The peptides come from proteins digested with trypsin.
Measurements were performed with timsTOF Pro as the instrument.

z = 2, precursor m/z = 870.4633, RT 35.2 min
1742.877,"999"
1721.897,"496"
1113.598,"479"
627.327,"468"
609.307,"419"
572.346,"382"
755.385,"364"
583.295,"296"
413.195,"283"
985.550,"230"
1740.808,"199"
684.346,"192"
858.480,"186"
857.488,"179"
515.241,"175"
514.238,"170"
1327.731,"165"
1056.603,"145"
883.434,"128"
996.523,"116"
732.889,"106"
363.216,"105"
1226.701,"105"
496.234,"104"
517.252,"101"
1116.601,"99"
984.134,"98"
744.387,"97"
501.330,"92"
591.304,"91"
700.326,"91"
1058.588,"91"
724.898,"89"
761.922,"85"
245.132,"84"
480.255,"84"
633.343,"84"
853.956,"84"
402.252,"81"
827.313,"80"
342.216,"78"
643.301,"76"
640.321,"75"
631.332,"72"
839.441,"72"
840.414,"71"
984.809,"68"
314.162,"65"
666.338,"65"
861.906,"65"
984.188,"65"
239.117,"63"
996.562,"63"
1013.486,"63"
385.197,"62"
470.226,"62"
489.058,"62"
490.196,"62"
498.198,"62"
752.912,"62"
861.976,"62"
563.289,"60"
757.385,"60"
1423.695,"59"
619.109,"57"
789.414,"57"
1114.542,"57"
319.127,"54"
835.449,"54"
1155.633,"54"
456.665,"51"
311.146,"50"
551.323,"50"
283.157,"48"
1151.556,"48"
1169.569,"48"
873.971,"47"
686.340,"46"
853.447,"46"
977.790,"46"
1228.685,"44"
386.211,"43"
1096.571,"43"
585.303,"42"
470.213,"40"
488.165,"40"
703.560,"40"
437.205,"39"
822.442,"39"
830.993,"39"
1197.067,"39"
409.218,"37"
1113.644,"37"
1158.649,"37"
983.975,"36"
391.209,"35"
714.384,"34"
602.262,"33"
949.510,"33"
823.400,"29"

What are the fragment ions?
{"y3 +NIR": 402.25, "y5 +AV": 572.35, "y7 +GD": 744.39, "y8 +I": 857.49, "y10 +GA": 985.55, "y12 +GA": 1113.60, "y13 +I": 1226.70, "y14 +T": 1327.73, "y15^2 +H": 732.89, "b4": 413.20, "b5 +T": 514.24, "b6 +I": 627.33, "b7 +G": 684.35, "b8 +A": 755.39, "b10 +GA": 883.43, "b11 +I": 996.52, "y12-NH3": 1096.57, "y16-NH3^2": 752.91, "b5-H2O": 496.23, "b6-H2O": 609.31, "b7-H2O": 666.34, "a4": 385.20, "internal-GHTI": 409.22}

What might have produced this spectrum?
AFGHTIGAGAIGDAVNIR
Confidence in the match: almost certain, 99%
Other contenders: none in contention

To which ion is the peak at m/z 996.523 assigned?
The m/z 996.523 peak is b11, meaning the first 11 residues (AFGHTIGAGAI), charge 1+.

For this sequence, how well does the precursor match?
The error is +0.3 ppm relative to the theoretical m/z of 870.4630.

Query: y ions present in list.
y3, y5, y7, y8, y10, y12, y13, y14 and y15.